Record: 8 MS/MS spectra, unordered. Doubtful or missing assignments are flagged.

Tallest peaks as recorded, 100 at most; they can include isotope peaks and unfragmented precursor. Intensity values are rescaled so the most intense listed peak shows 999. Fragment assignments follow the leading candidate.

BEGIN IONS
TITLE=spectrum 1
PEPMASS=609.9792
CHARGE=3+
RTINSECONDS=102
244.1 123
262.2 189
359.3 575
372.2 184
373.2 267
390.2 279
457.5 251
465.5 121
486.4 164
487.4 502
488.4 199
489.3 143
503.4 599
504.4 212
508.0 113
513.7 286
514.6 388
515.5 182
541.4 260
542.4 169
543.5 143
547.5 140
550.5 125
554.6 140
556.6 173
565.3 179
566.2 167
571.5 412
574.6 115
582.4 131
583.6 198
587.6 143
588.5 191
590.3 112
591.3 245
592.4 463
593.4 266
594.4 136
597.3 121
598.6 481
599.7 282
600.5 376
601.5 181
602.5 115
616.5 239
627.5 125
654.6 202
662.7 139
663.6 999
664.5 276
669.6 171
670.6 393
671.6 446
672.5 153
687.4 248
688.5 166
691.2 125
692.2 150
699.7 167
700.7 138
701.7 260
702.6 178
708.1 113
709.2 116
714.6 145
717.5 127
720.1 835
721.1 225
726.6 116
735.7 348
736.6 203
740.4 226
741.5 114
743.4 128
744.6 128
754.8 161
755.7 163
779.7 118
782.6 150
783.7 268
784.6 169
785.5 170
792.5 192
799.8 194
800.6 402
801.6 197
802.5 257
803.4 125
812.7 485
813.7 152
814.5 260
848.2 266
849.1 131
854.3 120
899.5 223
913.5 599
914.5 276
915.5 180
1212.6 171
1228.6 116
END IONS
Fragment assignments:
262.2 → y2+
359.3 → y3+
487.4 → y4+
600.5 → y5+
743.4 → y6+
814.5 → y7+
465.5 → y8++
514.6 → y9++
571.5 → y10++
1212.6 → y11+
616.5 → b6+
687.4 → b7+
800.6 → b8+
899.5 → b9+
508.0 → b10++
1228.6 → b12+
735.7 → b14++
601.5 → y5+ isotope
801.6 → b8+ isotope
Plausible peptides: {"GADLMQALVDAE[Methyl]LQPSR": "90%"}
Precursor mass error: -2.1 ppm
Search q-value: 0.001
Observed mass: 1826.916 Da
Order not shown by the fragments: G1-Q6, S16-R17

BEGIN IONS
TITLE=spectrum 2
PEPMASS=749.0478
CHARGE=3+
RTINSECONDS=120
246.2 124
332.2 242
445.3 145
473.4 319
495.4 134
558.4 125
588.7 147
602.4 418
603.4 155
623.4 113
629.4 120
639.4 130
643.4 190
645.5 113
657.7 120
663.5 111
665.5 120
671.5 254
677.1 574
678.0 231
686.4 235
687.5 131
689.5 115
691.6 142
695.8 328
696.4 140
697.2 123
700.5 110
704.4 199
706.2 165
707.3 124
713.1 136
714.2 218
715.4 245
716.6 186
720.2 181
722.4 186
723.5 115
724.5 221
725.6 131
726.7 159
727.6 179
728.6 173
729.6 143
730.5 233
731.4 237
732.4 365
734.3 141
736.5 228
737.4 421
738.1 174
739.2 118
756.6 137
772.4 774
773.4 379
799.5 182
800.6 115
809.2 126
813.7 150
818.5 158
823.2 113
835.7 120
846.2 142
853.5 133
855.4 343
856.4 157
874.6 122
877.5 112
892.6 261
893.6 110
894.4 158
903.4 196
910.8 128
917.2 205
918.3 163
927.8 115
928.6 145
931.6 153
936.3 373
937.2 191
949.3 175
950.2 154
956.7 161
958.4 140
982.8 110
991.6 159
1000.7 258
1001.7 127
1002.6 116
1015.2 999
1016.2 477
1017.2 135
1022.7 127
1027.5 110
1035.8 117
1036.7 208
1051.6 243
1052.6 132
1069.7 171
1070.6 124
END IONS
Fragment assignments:
246.2 → y2+
473.4 → y4+
602.4 → y5+
715.4 → y6+
772.4 → y7+
903.4 → y8+
645.5 → y12++
695.8 → y13++
809.2 → y15++
917.2 → y17++
1015.2 → y19++
855.4 → b8+
1069.7 → b10+
737.4 → b14++
1000.7 → b19++
603.4 → y5+ isotope
773.4 → y7+ isotope
856.4 → b8+ isotope
1070.6 → b10+ isotope
Plausible peptides: {"N[Deamidated]TPVSELITLGESMGLENLAR": "95%"}
Precursor mass error: -4.1 ppm
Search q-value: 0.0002
Observed mass: 2244.122 Da
Order not shown by the fragments: N1-T2, P3-V4, S5-E6, G11-S13, N18-L19, A20-R21

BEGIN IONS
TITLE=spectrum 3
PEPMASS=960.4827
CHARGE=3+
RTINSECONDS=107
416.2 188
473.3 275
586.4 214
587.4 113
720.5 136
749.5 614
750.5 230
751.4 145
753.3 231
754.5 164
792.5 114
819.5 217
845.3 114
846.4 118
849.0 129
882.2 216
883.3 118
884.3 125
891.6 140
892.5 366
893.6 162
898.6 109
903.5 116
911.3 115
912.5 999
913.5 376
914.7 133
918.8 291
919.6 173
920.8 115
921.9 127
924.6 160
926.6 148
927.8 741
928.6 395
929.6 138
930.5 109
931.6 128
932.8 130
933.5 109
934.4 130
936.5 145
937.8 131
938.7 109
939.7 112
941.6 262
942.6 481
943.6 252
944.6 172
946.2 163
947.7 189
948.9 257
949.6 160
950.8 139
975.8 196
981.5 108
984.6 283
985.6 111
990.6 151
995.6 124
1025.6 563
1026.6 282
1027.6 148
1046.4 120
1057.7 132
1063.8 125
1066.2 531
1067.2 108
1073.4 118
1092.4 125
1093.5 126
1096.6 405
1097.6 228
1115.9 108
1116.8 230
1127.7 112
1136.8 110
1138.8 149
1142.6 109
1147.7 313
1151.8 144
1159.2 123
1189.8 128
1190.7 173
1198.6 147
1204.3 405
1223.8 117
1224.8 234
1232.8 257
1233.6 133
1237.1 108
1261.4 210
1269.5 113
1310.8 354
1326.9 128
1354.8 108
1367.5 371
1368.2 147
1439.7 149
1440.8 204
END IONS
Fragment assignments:
416.2 → y4+
473.3 → y5+
586.4 → y6+
749.5 → y7+
912.5 → y8+
1025.6 → y9+
1096.6 → y10+
1224.8 → y11+
1440.8 → y13+
1116.8 → y21++
1198.6 → b11+
1269.5 → b12+
1439.7 → b14+
720.5 → b14++
892.5 → b17++
927.8 → b18++
984.6 → b19++
1066.2 → b20++
1147.7 → b21++
1204.3 → b22++
1232.8 → b23++
1261.4 → b24++
1310.8 → b25++
1367.5 → b26++
750.5 → y7+ isotope
913.5 → y8+ isotope
1026.6 → y9+ isotope
1097.6 → y10+ isotope
Plausible peptides: {"N[Deamidated]GTNLFSGDKYAGLSEQALYYIGGVIK": "70%", "NGTN[Deamidated]LFSGDKYAGLSEQALYYIGGVIK": "20%"}
Observed mass: 2878.426 Da

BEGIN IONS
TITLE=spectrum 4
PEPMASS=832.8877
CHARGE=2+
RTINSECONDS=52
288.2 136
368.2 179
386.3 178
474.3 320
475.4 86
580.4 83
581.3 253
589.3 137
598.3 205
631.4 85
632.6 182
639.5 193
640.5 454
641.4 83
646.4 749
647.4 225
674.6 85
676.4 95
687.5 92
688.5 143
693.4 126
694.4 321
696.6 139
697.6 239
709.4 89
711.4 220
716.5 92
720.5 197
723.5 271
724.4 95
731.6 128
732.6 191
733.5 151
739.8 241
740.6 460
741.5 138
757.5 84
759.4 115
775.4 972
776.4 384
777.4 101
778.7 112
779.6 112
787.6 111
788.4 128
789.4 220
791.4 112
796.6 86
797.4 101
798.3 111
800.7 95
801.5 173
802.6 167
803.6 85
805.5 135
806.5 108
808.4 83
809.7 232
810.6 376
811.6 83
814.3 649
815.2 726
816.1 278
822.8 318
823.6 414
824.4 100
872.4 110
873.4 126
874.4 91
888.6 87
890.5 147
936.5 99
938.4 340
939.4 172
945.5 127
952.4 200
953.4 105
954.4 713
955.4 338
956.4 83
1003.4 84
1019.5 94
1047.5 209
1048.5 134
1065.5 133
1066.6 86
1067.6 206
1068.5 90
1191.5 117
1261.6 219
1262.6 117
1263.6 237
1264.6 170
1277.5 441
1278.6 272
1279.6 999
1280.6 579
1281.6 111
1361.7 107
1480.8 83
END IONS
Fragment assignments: none made
Plausible peptides: no confident match
Observed mass: 1663.761 Da

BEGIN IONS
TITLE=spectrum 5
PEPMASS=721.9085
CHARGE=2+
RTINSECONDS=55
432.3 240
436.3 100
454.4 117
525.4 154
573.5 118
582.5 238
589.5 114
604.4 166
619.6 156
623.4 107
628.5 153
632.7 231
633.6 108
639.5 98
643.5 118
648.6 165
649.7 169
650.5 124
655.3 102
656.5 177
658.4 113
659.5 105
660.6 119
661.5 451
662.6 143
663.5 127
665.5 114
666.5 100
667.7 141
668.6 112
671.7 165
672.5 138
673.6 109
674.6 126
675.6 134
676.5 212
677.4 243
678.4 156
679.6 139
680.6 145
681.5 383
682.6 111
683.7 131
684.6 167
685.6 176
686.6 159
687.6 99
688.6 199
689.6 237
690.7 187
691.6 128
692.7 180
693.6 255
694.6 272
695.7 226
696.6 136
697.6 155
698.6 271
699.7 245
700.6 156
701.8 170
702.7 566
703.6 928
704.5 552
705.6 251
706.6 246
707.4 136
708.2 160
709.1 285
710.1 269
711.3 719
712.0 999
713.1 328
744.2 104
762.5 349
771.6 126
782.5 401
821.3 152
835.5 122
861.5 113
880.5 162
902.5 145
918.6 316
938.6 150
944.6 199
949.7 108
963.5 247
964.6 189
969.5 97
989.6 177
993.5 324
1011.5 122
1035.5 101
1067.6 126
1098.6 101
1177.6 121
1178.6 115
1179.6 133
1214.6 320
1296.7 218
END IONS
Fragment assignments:
432.3 → y4+
604.4 → y6+
661.5 → y7+
762.5 → y8+
861.5 → y9+
918.6 → y10+
989.6 → y11+
454.4 → b5+
525.4 → b6+
582.5 → b7+
681.5 → b8+
782.5 → b9+
1011.5 → b12+
1098.6 → b13+
1296.7 → b15+
643.5 → y7-H2O+
436.3 → b5-H2O+
993.5 → b12-H2O+
662.6 → y7+ isotope
682.6 → b8+ isotope
Plausible peptides: {"[Delta:H(2)C(2)]-AALTAAGVTGTASVVK": "85%", "anything else": "15%"}
Precursor mass error: -8.0 ppm
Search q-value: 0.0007
Observed mass: 1441.802 Da
Order not shown by the fragments: A1-A5, T11-A12

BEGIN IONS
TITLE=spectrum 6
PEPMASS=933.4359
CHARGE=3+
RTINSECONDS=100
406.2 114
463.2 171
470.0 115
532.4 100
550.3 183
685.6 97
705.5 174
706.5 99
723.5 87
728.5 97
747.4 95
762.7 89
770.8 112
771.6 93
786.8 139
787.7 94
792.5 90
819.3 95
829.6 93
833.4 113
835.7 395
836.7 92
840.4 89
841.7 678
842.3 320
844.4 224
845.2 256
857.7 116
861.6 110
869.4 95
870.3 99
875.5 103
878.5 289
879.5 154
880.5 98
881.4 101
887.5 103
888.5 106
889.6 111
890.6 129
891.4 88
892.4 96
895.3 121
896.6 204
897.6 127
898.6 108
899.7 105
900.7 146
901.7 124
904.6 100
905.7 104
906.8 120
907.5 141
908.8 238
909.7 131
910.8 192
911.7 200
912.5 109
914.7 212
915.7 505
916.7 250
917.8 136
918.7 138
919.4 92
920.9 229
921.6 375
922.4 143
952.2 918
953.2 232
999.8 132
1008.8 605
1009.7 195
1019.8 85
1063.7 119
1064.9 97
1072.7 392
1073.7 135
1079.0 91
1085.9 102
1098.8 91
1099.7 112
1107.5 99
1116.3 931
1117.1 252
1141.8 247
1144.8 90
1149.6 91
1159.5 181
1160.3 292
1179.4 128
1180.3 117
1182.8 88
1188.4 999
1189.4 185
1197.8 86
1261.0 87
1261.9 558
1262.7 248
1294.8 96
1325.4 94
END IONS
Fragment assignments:
728.5 → y6+
1294.8 → y11+
705.5 → y12++
770.8 → y13++
844.4 → y14++
908.8 → y15++
952.2 → y16++
1008.8 → y17++
1072.7 → y18++
1116.3 → y19++
1159.5 → y20++
1188.4 → y21++
1261.9 → y22++
406.2 → b3-H2O+
463.2 → b4-H2O+
841.7 → y7+ or y22+++
Plausible peptides: {"EFFGSSQLSQFMDQNNPLSE[Methyl]ITHK": "80%", "anything else": "20%"}
Observed mass: 2797.286 Da

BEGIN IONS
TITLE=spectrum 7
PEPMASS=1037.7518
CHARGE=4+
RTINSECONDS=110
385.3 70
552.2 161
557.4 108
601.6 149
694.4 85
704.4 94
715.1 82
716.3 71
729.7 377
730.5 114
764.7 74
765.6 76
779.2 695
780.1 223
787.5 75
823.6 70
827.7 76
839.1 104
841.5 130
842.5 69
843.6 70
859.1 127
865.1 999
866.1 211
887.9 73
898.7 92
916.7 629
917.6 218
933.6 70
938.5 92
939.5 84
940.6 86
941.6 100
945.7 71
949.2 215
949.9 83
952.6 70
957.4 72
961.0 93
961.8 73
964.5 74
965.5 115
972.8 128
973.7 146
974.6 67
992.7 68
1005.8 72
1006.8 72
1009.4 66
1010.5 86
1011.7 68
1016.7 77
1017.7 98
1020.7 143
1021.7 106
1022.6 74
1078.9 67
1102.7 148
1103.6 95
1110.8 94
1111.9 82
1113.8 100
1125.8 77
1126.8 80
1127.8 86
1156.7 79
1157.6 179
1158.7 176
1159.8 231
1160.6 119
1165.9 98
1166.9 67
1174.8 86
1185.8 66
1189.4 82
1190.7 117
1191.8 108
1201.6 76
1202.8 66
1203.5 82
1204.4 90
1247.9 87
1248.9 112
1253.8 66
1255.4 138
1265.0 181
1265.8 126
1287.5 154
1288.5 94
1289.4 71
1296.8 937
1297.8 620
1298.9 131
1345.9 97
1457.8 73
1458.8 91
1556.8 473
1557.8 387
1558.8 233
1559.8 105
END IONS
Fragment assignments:
385.3 → y3+
557.4 → y5+
694.4 → y6+
841.5 → y7+
940.6 → y8+
887.9 → y16++
916.7 → y17++
1110.8 → y20++
1174.8 → y21++
1296.8 → y23++
865.1 → y23+++
1157.6 → b10+
1457.8 → b12+
729.7 → b12++
1556.8 → b13+
779.2 → b13++
827.7 → b14++
1102.7 → b18++
842.5 → y7+ isotope
1557.8 → b13+ isotope
Plausible peptides: {"C[Pyro-carbamidomethyl]LVPFGLHHIWNVPFQM[Oxidation]QIGEYTNAAGQVFHGDIPR": "60%", "anything else": "40%"}
Observed mass: 4146.978 Da

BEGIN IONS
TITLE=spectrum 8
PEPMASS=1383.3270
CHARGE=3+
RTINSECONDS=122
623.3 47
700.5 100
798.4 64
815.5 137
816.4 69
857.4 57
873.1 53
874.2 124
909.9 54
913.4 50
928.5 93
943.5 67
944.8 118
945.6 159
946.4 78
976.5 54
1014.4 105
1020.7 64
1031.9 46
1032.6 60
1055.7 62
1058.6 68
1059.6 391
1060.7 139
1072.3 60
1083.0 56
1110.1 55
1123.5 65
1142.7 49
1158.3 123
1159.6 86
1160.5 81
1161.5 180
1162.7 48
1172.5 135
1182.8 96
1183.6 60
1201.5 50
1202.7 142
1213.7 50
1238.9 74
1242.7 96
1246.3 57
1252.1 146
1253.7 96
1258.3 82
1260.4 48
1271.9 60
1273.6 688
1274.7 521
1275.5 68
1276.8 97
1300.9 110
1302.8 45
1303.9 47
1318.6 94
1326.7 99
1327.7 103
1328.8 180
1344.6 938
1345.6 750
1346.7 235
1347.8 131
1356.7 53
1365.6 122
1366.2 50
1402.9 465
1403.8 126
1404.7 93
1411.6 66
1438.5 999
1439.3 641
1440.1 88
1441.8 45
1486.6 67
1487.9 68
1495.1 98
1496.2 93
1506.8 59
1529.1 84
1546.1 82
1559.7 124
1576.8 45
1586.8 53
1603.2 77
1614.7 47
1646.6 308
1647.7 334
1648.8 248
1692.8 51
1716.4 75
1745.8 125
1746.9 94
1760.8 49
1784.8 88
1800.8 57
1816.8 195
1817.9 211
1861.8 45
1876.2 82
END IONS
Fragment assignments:
700.5 → y6+
815.5 → y7+
1059.6 → y9+
1172.5 → y10+
1300.9 → y11+
1646.6 → y14+
1745.8 → y15+
1816.8 → y16+
1182.8 → y21++
1402.9 → y25++
1438.5 → y26++
1495.1 → y27++
945.6 → b8+
1032.6 → b9+
1273.6 → b12+
1344.6 → b13+
1441.8 → b14+
1784.8 → b17+
1110.1 → b21++
1252.1 → b24++
798.4 → y7-NH3+
1411.6 → y12-H2O+
1014.4 → b9-H2O+
1326.7 → b13-H2O+
1242.7 → b24-H2O++
928.5 → b8-NH3+ or b18++
816.4 → y7+ isotope
946.4 → b8+ isotope
1060.7 → y9+ isotope
1274.7 → b12+ isotope
1345.6 → b13+ isotope
1647.7 → y14+ isotope
1746.9 → y15+ isotope
1817.9 → y16+ isotope
Plausible peptides: {"NEQM[Oxidation]AELLSGALAPETLAESFIAVC[Carbamidomethyl]GEQLDEN[Deamidated]GQNLIR": "90%", "NEQM[Oxidation]AELLSGALAPETLAESFIAVC[Carbamidomethyl]GEQLDENGQN[Deamidated]LIR": "5%"}
Precursor mass error: -3.2 ppm
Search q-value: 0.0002
Observed mass: 4146.959 Da
Order not shown by the fragments: N1-L8, G10-A11, E15-L17, A18-F21, C25-E27, D30-E31, G33-R38

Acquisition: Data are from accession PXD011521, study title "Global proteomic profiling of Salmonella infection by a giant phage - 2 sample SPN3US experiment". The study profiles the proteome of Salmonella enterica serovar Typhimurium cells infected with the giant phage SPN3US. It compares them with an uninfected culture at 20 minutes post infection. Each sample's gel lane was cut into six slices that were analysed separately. Digest: trypsin. For these measurements the instrument was LTQ Orbitrap Velos. The fragment scans are low resolution (about ±0.5 m/z).